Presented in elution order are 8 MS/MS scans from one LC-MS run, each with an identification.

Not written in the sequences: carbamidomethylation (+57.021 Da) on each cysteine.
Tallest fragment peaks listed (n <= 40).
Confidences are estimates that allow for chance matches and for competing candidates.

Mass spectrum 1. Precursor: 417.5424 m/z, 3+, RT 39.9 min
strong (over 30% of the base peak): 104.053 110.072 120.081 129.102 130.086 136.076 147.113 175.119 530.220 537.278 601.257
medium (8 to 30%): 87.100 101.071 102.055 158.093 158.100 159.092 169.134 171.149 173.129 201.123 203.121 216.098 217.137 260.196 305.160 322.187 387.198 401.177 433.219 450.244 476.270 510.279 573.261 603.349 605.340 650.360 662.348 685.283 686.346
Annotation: 101.071 = imm. Q, 102.055 = imm. E, 120.081 = imm. F, 158.093 = y1-NH3, 173.129 = internal LS-CO, 175.119 = y1, 201.123 = internal LS, 216.098 = internal SQ, 305.160 = y2-NH3, 322.187 = y2, 401.177 = b3, 433.219 = y3-NH3, 450.244 = y3, 530.220 = b4, 537.278 = y4, 573.261 = a5, 601.257 = b5, 650.360 = y5
Candidate: DREEALSQFR
Certainty: 0.99

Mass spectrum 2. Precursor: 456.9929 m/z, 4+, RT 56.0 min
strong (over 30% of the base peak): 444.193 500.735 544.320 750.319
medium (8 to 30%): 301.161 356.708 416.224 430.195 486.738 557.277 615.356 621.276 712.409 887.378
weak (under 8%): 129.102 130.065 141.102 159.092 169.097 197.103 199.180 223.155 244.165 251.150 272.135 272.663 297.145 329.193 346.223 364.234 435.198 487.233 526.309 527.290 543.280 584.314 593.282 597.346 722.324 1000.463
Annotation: 129.102 = y1-H2O, 141.102 = internal PA-CO, 159.092 = imm. W, 169.097 = internal PA, 223.155 = internal HL-CO, 244.165 = y2, 251.150 = internal HL, 272.135 = b2, 272.663 = y5(2+), 301.161 = internal SGR, 356.708 = y7(2+), 364.234 = internal HLL, 435.198 = b3, 444.193 = b6(2+), 500.735 = b7(2+), 526.309 = y5-H2O, 527.290 = y5-NH3, 544.320 = y5, 557.277 = b8(2+), 593.282 = a4, 597.346 = y6-H2O, 615.356 = y6, 621.276 = b4, 712.409 = y7, 722.324 = a5, 750.319 = b5, 887.378 = b6, 1000.463 = b7
Candidate: RDYWEHLLPASGRPK
Certainty: 0.99

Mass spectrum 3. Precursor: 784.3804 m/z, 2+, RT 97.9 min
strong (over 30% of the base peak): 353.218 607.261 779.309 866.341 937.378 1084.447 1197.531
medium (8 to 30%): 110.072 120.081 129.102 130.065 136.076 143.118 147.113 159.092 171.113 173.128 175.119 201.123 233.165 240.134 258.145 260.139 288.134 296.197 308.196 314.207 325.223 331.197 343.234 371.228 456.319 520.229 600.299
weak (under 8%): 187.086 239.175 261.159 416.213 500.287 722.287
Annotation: 120.081 = imm. F, 143.118 = a2, 171.113 = b2, 173.128 = internal IS-CO, 175.119 = y1, 201.123 = internal IS, 233.165 = internal LF-CO, 240.134 = b3-H2O, 258.145 = b3, 261.159 = internal LF, 296.197 = internal ISL-H2O, 314.207 = internal ISL, 343.234 = a4, 353.218 = b4-H2O, 371.228 = b4, 520.229 = y5, 607.261 = y6, 722.287 = y7, 779.309 = y8, 866.341 = y9, 937.378 = y10, 1084.447 = y11, 1197.531 = y12
Candidate: GISLLFASGDSGAGCR
Certainty: 0.99

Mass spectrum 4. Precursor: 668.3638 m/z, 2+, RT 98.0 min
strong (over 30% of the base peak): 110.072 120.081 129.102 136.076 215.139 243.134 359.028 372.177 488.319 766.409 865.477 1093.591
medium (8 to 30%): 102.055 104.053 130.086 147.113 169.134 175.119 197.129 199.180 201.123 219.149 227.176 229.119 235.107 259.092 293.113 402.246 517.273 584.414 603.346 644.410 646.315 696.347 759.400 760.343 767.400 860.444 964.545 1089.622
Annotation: 102.055 = imm. E, 136.076 = imm. Y, 175.119 = y1, 201.123 = internal LS, 215.139 = a2, 229.119 = internal EV, 243.134 = b2, 259.092 = internal EE, 372.177 = b3, 488.319 = y4, 603.346 = y5, 766.409 = y6, 865.477 = y7, 964.545 = y8, 1093.591 = y9
Candidate: IEEVVYDLSIR
Certainty: 0.99

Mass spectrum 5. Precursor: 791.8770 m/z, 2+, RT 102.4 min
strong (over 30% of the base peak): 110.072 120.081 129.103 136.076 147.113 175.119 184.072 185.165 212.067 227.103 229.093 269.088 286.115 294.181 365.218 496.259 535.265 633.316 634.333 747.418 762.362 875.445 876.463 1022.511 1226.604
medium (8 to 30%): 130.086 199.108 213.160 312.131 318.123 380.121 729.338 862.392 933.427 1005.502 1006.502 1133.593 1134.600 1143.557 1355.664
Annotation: 110.072 = imm. H, 120.081 = imm. F, 129.103 = y1-H2O, 130.086 = y1-NH3, 147.113 = y1, 212.067 = b2-NH3, 229.093 = b2, 269.088 = b3-NH3, 286.115 = b3, 294.181 = y2, 365.218 = y3, 496.259 = y4, 633.316 = y5, 762.362 = y6, 875.445 = y7, 1022.511 = y8, 1226.604 = y10
Candidate: NNGAGFFLEHMAFK
Certainty: 0.99

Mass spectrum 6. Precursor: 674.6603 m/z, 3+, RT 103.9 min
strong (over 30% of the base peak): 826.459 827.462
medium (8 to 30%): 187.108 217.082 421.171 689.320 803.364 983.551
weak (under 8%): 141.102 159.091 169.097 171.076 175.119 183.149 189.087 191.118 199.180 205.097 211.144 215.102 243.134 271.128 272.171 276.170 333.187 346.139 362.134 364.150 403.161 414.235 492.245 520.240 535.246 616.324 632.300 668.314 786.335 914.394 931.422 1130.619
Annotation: 159.091 = imm. W, 175.119 = y1, 191.118 = a2, 333.187 = y3, 535.246 = y5, 632.300 = y6, 689.320 = y7, 786.335 = y8-NH3, 803.364 = y8, 914.394 = y9-NH3, 931.422 = y9
Candidate: AFNTLSAWSLQNGPSDASR
Certainty: 0.90

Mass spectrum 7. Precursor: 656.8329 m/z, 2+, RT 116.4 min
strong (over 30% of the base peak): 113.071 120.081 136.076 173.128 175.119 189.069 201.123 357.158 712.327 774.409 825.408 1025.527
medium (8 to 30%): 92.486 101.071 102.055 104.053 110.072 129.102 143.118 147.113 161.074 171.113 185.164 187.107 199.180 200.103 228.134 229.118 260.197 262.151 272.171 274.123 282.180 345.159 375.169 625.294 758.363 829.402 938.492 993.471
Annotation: 102.055 = imm. E, 104.053 = imm. M, 120.081 = imm. F, 161.074 = a2, 173.128 = internal SI-CO, 175.119 = y1, 187.107 = internal VS, 189.069 = b2, 201.123 = internal SI, 262.151 = y2, 357.158 = b4-H2O, 375.169 = b4, 625.294 = y5, 712.327 = y6, 825.408 = y7, 938.492 = y8, 1025.527 = y9
Candidate: GMVSILSSFESR
Certainty: 0.99

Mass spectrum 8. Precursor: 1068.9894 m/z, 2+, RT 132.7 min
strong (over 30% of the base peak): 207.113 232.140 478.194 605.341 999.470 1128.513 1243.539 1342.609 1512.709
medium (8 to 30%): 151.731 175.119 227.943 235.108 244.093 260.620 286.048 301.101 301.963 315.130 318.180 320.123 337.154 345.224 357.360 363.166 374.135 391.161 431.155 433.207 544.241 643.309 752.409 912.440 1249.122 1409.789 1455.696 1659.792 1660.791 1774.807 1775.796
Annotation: 175.119 = y1, 207.113 = a2, 232.140 = y2, 235.108 = b2, 244.093 = internal QD, 315.130 = internal AQD, 318.180 = internal FGL, 320.123 = internal DFG, 345.224 = y3, 363.166 = b3, 391.161 = internal QDF, 433.207 = internal DFGL, 478.194 = b4, 605.341 = y5, 752.409 = y6, 912.440 = y7, 999.470 = y8, 1128.513 = y9, 1243.539 = y10, 1342.609 = y11, 1455.696 = y12, 1512.709 = y13, 1659.792 = y14, 1660.791 = y14 isotope, 1774.807 = y15, 1775.796 = y15 isotope
Candidate: YAQDFGLVDESCFPYIGR
Certainty: 0.99

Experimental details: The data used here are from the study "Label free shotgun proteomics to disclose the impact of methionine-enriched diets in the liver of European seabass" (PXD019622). In terms of species, the sample is from Dicentrarchus labrax. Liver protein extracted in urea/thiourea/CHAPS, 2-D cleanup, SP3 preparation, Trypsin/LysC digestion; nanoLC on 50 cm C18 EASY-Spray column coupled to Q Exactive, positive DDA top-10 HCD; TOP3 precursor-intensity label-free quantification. Sample details: material: liver; time: 85 days of feeding. Proteolytic enzyme: trypsin. The peptides were measured on Q Exactive.